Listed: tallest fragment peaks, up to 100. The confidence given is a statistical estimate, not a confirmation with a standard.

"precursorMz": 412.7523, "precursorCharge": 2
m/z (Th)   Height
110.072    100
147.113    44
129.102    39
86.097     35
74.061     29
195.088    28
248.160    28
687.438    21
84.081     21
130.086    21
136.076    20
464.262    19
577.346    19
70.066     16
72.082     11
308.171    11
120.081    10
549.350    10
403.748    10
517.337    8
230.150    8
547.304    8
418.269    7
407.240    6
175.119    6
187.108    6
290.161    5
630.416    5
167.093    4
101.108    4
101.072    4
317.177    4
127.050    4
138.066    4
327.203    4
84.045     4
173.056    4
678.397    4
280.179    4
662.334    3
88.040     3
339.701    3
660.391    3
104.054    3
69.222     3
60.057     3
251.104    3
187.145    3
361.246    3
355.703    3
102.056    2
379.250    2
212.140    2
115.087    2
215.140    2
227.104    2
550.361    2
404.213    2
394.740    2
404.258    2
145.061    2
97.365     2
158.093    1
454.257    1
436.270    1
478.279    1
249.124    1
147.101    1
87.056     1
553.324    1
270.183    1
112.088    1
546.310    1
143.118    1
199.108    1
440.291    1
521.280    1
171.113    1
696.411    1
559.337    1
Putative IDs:
1) HGIVGLTK (99%)
Mods: none
Calculated monoisotopic mass: 823.4916 Da
Protein: 3-hydroxybutyrate dehydrogenase (Pden_0932, A1B0J9)
Residues the ladder does not order: none
Ion assignments:
  110.072 H immonium
  147.113 y1
  129.102 y1-18
  86.097 L/I immonium
  74.061 T immonium
  195.088 b2
  248.160 y2
  687.438 y7
  84.081 K-17 immonium
  130.086 y1-17
  464.262 b5
  577.346 b6
  72.082 V immonium
  308.171 b3
  549.350 a6
  403.748 p-18(2+)
  517.337 y5
  230.150 y2-18
  418.269 y4
  407.240 b4
  290.161 b3-18
  630.416 y6
  167.093 a2
  101.108 K immonium
  327.203 internal-GIVG
  678.397 b7
  280.179 a3
  339.701 b7(2+)
  660.391 b7-18
  187.145 internal-LT-28
  361.246 y3
  215.140 internal-LT
  436.270 a5
  270.183 internal-GIV
  143.118 internal-GI-28
  171.113 internal-GI
  559.337 b6-18

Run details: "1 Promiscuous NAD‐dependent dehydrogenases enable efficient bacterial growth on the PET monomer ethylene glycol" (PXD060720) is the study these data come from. The sample was sourced from Paracoccus denitrificans SD1. Sample details: material: cells. The protease here was trypsin. MS/MS on Orbitrap Exploris 480, fragmentation by HCD.